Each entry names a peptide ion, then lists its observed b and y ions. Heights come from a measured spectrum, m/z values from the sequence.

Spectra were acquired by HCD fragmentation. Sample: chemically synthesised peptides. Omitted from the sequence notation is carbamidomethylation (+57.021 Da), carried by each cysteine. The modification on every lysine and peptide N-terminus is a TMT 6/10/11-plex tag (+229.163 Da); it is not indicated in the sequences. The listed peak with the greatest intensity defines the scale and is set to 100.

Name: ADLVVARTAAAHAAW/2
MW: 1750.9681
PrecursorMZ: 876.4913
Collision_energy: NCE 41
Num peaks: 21
205.097 12 y1+
301.207 23 b1+
416.234 100 b2+
477.800 3 b7++
484.230 10 y4+
528.324 7 b8++
529.318 35 b3+
563.843 6 b9++
599.361 20 b10++
628.387 46 b4+
634.880 22 b11++
703.409 58 b12++
727.455 29 b5+
738.928 23 b13++
774.446 5 b14++
798.492 13 b6+
1025.528 7 y10+
1124.596 4 y11+
1223.664 7 y12+
1268.752 9 b11+
1336.748 10 y13+

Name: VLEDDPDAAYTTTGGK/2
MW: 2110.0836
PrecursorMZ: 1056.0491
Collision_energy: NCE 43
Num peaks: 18
329.239 100 b1+
376.276 17 y1+
433.297 16 y2+
442.323 30 b2+
490.319 25 y3+
571.365 17 b3+
591.366 15 y4+
686.392 25 b4+
692.414 11 y5+
793.462 8 y6+
801.419 40 b5+
956.525 4 y7+
1013.499 10 b7+
1027.562 2 y8+
1084.536 3 b8+
1098.599 2 y9+
1155.573 2 b9+
1310.679 2 y11+

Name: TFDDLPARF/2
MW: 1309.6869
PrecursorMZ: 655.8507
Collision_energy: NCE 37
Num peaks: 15
166.086 4 y1+
322.187 3 y2+
331.218 9 b1+
478.286 3 b2+
490.277 14 y4+
573.311 8 b8++
593.313 24 b3+
603.361 69 y5+
708.340 100 b4+
718.388 22 y6+
821.424 35 b5+
833.415 7 y7+
918.477 3 b6+
980.484 7 y8+
989.514 7 b7+

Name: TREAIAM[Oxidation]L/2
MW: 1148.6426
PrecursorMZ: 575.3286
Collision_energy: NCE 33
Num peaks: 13
132.102 12 y1+
279.137 28 y2+
331.218 3 b1+
344.203 11 b4++
350.174 12 y3+
400.745 25 b5++
436.264 65 b6++
509.781 100 b7++
616.362 5 b3+
687.399 5 b4+
800.483 15 b5+
871.520 28 b6+
1018.555 6 b7+

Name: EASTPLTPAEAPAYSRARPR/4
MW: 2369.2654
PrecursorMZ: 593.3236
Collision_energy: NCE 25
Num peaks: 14
481.260 57 y13+++
514.943 13 y14+++
517.282 2 b3+
537.302 4 y9++
572.820 5 y10++
584.988 5 y16+++
618.330 27 b4+
637.342 8 y11++
672.860 9 y12++
721.387 100 y13++
771.910 18 y14++
828.466 21 b6+
876.979 1 y16++
929.514 20 b7+

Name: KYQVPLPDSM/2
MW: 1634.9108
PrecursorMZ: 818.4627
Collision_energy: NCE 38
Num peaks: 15
150.058 15 y1+
237.090 26 y2+
352.117 10 y3+
449.170 100 y4+
537.839 49 b5++
562.254 8 y5+
587.428 41 b1+
594.381 59 b6++
659.307 8 y6+
700.421 15 b8++
750.491 26 b2+
878.550 95 b3+
977.618 62 b4+
1074.671 8 b5+
1187.755 13 b6+

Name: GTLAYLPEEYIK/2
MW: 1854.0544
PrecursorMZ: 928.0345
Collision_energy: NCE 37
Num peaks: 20
287.192 9 b1+
376.276 68 y1+
388.239 25 b2+
489.360 23 y2+
501.323 36 b3+
572.361 81 b4+
652.423 22 y3+
734.418 7 y10++
735.424 100 b5+
781.466 12 y4+
848.508 72 b6+
910.508 4 y5+
1007.561 100 y6+
1074.603 8 b8+
1120.645 23 y7+
1203.646 11 b9+
1283.708 15 y8+
1354.746 10 y9+
1366.709 8 b10+
1479.793 4 b11+

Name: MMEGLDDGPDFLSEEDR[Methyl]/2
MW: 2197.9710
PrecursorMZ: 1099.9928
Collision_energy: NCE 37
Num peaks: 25
189.135 100 y1+
304.162 30 y2+
361.211 73 b1+
433.204 18 y3+
492.251 40 b2+
562.247 5 y4+
621.294 47 b3+
649.279 12 y5+
678.315 30 b4+
762.363 5 y6+
791.399 23 b5+
906.426 38 b6+
909.431 58 y7+
1021.453 69 b7+
1078.475 18 b8+
1121.511 8 y9+
1178.532 92 y10+
1290.554 20 b10+
1293.559 21 y11+
1408.586 6 y12+
1437.623 5 b11+
1521.670 3 y13+
1550.707 4 b12+
1578.692 9 y14+
1838.775 4 y16+

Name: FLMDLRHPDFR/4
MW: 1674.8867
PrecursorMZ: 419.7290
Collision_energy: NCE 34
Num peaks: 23
175.119 8 y1+
267.637 89 y4++
314.175 39 y7+++
322.187 100 y2+
336.167 2 y5++
377.239 48 b1+
381.550 1 b7+++
396.198 1 y9+++
414.217 3 y6++
437.214 46 y3+
470.759 19 y7++
490.323 40 b2+
503.291 44 b6++
528.273 17 y8++
534.267 16 y4+
571.821 9 b7++
593.793 6 y9++
621.363 5 b3+
650.335 2 y10++
671.326 3 y5+
736.390 33 b4+
849.474 3 b5+
1005.575 2 b6+

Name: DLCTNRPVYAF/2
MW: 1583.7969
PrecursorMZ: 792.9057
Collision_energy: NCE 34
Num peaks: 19
166.086 19 y1+
237.123 9 y2+
345.197 100 b1+
400.187 4 y3+
458.281 24 b2+
495.255 32 b6++
543.782 4 b7++
593.316 15 b8++
596.308 8 y5+
618.312 26 b3+
674.848 22 b9++
710.366 18 b10++
719.360 64 b4+
752.409 5 y6+
833.402 16 b5+
866.452 6 y7+
967.500 6 y8+
1127.530 10 y9+
1240.614 25 y10+